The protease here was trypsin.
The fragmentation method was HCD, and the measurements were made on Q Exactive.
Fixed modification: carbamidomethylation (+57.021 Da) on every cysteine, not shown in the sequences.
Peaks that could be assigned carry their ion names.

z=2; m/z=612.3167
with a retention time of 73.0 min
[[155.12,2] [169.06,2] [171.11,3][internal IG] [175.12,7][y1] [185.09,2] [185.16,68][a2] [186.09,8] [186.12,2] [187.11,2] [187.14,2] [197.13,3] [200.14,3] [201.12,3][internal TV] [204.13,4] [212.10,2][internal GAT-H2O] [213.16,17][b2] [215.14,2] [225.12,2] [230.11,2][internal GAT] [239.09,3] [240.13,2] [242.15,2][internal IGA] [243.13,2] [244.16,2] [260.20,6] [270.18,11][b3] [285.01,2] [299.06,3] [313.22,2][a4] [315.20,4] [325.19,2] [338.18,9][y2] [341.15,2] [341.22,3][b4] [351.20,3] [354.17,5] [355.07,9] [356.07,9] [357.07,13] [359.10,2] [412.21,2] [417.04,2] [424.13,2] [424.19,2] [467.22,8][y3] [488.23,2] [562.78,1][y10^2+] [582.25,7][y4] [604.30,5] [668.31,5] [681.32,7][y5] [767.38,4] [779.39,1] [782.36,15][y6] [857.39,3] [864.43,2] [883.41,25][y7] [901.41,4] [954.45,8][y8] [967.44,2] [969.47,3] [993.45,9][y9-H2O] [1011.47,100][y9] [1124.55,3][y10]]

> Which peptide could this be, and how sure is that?
VIGATTVDEYR
Confidence: almost certain

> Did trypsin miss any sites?
None present.